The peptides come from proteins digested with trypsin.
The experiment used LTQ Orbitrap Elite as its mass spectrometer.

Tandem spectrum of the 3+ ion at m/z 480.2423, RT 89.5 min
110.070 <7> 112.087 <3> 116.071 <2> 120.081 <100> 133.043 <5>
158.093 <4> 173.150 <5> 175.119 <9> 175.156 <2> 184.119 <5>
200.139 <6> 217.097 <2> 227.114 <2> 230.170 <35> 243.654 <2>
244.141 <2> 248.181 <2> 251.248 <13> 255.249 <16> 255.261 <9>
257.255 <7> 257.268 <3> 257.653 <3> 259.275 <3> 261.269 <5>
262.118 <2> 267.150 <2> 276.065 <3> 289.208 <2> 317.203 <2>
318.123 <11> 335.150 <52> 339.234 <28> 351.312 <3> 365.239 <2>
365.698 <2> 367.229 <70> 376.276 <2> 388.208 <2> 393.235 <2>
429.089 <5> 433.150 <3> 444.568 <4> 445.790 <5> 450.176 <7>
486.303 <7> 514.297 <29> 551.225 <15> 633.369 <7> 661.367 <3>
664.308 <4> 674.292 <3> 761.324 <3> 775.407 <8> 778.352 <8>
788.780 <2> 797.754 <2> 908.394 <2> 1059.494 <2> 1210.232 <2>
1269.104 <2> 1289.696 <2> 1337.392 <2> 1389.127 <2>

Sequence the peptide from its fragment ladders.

Taking the precursor at m/z 480.2423 with its charge of 3+, we get a neutral mass of 1437.705 Da.

Series: y; read from: C-terminus; start: water plus a proton (19.018):
y1 175.119: +156.101 = R
y2 335.150: +160.031 = C(+57.02)
y3 450.176: +115.026 = D
y4 551.225: +101.049 = T
y5 664.308: +113.083 = L/I
y6 778.352: +114.044 = N
Beyond the last y ion, up to the whole peptide (MH+): 660.36 = a gap, not read here

b series, read from the N-terminus, starting from a proton (1.007):
b1 367.229: +366.222 = H with the terminal +229.16
b2 514.297: +147.068 = F
b3 661.367: +147.070 = F
b4 775.407: +114.040 = N

Peptide match (+229.16)-HFFNITDC(+57.02)R; calc. mass 1437.703 Da. Caveat: nothing in these steps tells L from I.

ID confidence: very high
Fragment matches: 120.081 [imm(F)], 367.229 [b1], 335.150 [y2], 230.170 [tag ion], 514.297 [b2], 339.234 [a1], 551.225 [y4], 318.123 [y2-NH3], 175.119 [y1], 775.407 [b4], 778.352 [y6], 450.176 [y3], 486.303 [a2], 633.369 [a3], 110.070 [imm(H)], 133.043 [imm(C(cam))], 184.119 [b1++], 158.093 [y1-NH3], 664.308 [y5], 276.065 [internal DC(+57.02)], 661.367 [b3], 112.087 [imm(R-NH3)], 257.653 [b2++], 761.324 [y6-NH3], 433.150 [y3-NH3], 908.394 [y7-NH3], 388.208 [b4++], 262.118 [internal FN]